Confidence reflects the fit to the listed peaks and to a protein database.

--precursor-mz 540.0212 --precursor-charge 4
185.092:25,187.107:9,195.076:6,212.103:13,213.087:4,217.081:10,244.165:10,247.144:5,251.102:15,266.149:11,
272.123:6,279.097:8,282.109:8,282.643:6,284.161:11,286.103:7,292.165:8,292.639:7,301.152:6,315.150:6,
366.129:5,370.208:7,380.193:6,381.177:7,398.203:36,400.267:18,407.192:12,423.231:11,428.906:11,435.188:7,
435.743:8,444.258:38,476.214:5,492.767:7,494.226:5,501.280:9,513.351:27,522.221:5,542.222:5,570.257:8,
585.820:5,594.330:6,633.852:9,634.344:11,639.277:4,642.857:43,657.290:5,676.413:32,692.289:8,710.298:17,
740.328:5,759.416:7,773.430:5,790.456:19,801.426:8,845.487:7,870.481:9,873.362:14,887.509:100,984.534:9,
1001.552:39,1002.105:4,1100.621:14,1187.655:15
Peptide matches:
#1 YKDYSTDPSVNPNYIRPK | near certain, 99%
Modifications: none | Molecular formula: C97H145N25O31 | Theoretical neutral mass: 2156.0538 Da | Precursor mass error: +0.9 ppm | Share of listed intensity explained: 81% | Bond coverage: 14 of 17 | From protein: Adenylylsulfate reductase, alpha subunit (apsA, Q8KE27) | Protein positions: 515-532 | Observed mass: 2156.056 Da | Stretches of unproven order: Y1-K2, T6-D7, P17-K18
Assignments:
y2	244.165
y3	400.267
y4	513.351
y5	676.413
y6	790.456
y7	887.509
y7++	444.258
y8	1001.552
y8++	501.280
y9	1100.621
y10	1187.655
y10++	594.330
y11++	642.857
y11+++	428.906
b2	292.165
b3	407.192
b4	570.257
b5	657.290
b7	873.362
y6-NH3	773.430
y7-NH3	870.481
y7-NH3++	435.743
y8-NH3	984.534
y8-NH3++	492.767
y10-NH3++	585.820
y11-H2O++	633.852
y11-NH3++	634.344
b5-H2O	639.277
b6-H2O	740.328
internal PS	185.092
internal SV	187.107
internal NP	212.103
internal DP	213.087
internal TD	217.081
internal YS	251.102
internal PSV-H2O	266.149
internal DY	279.097
internal PSV	284.161
internal SVN	301.152
internal DYS	366.129
internal PSVN	398.203
internal KDYS	494.226

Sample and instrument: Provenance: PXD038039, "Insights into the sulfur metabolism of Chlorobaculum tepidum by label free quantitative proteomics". The sample material stems from Chlorobaculum tepidum TLS. Conditions of this sample: material: whole cell lysate; time: 40 hours post incubation. Digestion: trypsin. The spectra were recorded with HCD fragmentation.